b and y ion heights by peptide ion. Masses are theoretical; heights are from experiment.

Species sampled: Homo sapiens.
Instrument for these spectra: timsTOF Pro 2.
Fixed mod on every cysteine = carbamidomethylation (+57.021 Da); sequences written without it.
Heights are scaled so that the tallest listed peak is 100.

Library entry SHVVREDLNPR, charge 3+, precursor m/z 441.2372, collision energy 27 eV
225.10 (12%) [b2]  272.17 (19%) [y2]  324.17 (14%) [b3]
354.69 (14%) [b6++]  386.21 (12%) [y3]  412.21 (13%) [b7++]
423.24 (12%) [b4]  450.24 (24%) [y7++]  468.75 (13%) [b8++]
499.30 (29%) [y4]  499.77 (35%) [y8++]  549.31 (100%) [y9++]
614.33 (12%) [y5]  617.84 (16%) [y10++]  743.37 (49%) [y6]
823.41 (8%) [b7]  936.49 (8%) [b8]

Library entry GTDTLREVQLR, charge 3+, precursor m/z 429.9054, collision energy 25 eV
288.20 (26%) [y2]  400.74 (33%) [y6++]  416.26 (15%) [y3]
457.28 (44%) [y7++]  507.81 (50%) [y8++]  515.33 (16%) [y4]
557.30 (27%) [b10++]  565.32 (100%) [y9++]  615.84 (20%) [y10++]
644.37 (35%) [y5]  773.38 (15%) [b7]

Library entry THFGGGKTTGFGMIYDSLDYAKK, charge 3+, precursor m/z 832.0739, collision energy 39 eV
239.11 (51%) [b2]  346.24 (78%) [y3]  386.18 (35%) [b3]
443.20 (50%) [b4]  509.31 (34%) [y4]  551.77 (82%) [y9++]
574.78 (100%) [b12++]  608.32 (48%) [y10++]  624.34 (69%) [y5]
640.30 (56%) [b13++]  673.84 (45%) [y11++]  696.84 (68%) [b14++]
702.35 (65%) [y12++]  737.42 (56%) [y6]  775.88 (86%) [y13++]
786.39 (45%) [b8]  824.45 (41%) [y7]  835.89 (44%) [b16++]
887.44 (35%) [b9]  939.48 (19%) [y8]  993.46 (69%) [b19++]
1055.02 (59%) [y20++]  1102.54 (54%) [y9]  1128.55 (68%) [y21++]
1148.55 (18%) [b12]  1279.59 (49%) [b13]  1346.67 (67%) [y11]
1392.67 (36%) [b14]  1403.69 (24%) [y12]